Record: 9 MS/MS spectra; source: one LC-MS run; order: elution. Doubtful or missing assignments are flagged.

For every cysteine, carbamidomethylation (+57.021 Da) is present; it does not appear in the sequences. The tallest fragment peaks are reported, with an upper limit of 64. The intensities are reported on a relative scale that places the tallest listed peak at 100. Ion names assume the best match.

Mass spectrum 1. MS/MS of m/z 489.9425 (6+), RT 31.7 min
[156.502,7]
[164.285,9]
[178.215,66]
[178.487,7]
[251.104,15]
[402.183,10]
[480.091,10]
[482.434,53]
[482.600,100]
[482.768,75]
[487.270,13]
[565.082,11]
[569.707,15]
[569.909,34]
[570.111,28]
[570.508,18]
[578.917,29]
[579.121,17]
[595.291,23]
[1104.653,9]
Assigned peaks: no ion series assigned
Candidate: unknown

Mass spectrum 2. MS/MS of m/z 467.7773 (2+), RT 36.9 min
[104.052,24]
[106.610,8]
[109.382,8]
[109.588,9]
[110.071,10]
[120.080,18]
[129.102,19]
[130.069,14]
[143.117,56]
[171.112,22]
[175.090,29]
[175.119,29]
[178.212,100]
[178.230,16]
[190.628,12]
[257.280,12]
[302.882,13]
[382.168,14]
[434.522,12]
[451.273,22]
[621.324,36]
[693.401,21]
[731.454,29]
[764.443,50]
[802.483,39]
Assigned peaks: 175.119 -> y1 +R, 451.273 -> y3 +YL, 693.401 -> y4 +K(gg), 764.443 -> y5 +A, 171.112 -> b2 +AV, 143.117 -> a2
Candidate: AVAK(gg)YLR [0.80]

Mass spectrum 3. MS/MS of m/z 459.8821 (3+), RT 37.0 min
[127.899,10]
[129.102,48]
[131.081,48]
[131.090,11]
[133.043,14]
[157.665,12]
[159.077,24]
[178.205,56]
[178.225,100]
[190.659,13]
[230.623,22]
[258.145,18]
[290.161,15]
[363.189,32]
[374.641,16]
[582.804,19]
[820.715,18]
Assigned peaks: 131.081 -> y2^2+ +NK, 258.145 -> b5^2+, 129.102 -> y1-H2O, 133.043 -> imm. C(cam)
Candidate: KGSELTCPEDNK [0.40]

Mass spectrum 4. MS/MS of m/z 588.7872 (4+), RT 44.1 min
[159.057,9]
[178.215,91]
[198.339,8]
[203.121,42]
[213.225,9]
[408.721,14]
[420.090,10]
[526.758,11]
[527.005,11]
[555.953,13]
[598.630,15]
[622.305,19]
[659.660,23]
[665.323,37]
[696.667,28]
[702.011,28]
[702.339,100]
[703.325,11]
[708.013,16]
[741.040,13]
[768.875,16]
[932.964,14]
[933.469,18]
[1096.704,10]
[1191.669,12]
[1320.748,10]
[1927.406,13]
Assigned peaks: no ion series assigned
Candidate: unidentified

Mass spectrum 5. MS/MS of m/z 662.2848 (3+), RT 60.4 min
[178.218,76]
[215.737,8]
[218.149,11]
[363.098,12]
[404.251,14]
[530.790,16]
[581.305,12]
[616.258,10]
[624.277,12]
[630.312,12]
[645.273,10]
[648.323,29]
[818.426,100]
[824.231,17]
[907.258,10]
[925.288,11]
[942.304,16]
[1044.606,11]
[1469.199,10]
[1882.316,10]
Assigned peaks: no ion series assigned
Candidate: unassigned

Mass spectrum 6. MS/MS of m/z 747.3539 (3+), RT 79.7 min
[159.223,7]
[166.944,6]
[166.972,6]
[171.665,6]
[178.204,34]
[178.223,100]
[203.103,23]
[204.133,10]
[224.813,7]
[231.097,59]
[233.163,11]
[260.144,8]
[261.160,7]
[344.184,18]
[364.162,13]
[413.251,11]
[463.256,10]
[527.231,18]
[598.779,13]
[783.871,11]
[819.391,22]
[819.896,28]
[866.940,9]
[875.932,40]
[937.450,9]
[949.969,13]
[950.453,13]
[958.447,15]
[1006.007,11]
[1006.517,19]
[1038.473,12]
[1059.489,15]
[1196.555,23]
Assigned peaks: no ion series assigned
Candidate: not identified

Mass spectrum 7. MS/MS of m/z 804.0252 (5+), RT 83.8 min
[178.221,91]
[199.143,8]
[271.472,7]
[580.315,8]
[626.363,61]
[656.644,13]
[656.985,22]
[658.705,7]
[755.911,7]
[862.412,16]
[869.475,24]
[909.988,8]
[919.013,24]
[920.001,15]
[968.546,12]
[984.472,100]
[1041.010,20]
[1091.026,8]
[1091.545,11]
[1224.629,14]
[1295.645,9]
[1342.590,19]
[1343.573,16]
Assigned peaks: no ion series assigned
Candidate: no reliable match

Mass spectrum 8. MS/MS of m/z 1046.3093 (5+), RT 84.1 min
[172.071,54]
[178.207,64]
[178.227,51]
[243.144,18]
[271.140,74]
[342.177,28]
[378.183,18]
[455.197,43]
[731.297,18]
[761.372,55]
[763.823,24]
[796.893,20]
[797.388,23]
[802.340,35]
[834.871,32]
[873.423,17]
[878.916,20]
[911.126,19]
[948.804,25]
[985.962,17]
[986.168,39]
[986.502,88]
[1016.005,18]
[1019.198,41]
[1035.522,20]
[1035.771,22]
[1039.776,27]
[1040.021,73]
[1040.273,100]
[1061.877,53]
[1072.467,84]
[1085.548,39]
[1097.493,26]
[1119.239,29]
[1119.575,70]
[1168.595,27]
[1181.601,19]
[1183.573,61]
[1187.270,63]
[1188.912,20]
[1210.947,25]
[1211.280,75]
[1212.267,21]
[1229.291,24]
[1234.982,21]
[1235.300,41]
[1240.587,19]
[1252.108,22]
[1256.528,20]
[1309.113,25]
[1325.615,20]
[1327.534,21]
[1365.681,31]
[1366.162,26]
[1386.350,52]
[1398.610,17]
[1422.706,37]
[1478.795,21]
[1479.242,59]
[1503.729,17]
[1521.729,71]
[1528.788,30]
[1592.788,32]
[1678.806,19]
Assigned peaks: no ion series assigned
Candidate: unidentified

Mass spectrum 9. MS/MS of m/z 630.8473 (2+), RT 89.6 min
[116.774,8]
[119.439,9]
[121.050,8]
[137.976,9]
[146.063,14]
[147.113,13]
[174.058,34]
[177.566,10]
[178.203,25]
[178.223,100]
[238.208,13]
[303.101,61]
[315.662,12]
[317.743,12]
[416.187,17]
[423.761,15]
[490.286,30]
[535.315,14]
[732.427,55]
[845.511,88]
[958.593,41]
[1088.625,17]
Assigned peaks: no ion series assigned
Candidate: unassigned

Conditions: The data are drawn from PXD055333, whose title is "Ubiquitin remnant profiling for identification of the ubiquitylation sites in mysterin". This sample is of Homo sapiens origin. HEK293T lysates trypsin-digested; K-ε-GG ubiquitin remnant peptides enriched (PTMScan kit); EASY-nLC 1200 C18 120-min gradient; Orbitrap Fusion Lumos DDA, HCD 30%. Experimental condition: strain: HEK293T; material: cells; genotype: mysterin ATPase mutant (K2426A/K2775A) overexpression; extract: K-ε-GG ubiquitin remnant peptide enrichment. Protease used: trypsin. MS instrument: Orbitrap Fusion Lumos | fragmentation: HCD.